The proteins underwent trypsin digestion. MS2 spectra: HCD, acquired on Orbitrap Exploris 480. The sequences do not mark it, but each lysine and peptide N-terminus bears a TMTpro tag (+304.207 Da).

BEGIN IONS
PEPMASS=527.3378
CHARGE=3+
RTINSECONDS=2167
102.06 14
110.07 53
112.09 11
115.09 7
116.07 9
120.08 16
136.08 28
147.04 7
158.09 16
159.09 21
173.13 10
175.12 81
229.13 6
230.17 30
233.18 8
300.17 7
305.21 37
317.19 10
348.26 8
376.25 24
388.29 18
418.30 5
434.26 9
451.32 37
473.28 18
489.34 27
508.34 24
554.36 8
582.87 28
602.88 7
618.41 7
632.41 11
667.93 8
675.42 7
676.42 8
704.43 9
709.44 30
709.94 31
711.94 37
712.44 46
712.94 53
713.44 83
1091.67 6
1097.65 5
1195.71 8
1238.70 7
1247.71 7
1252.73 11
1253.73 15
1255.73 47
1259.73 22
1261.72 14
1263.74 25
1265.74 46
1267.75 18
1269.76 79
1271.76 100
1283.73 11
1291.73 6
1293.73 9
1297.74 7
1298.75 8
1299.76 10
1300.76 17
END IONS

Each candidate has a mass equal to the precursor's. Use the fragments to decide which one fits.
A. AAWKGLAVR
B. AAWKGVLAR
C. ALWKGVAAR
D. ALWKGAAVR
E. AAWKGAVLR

Option C. b and y ions that find a matching peak: 3 for A, 4 for B, 12 for C, 9 for D and 3 for E.

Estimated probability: 0.99
Ions assigned: 112.09 -> imm(R-NH3); 158.09 -> y1-NH3; 159.09 -> imm(W); 175.12 -> y1; 229.13 -> y2-NH3; 300.17 -> y3-NH3; 305.21 -> tag ion; 317.19 -> y3; 348.26 -> a1; 376.25 -> b1; 473.28 -> y5; 489.34 -> b2; 554.36 -> b4^2; 582.87 -> b5^2; 602.88 -> y8^2; 632.41 -> b6^2; 667.93 -> b7^2; 675.42 -> b3; 1091.67 -> y7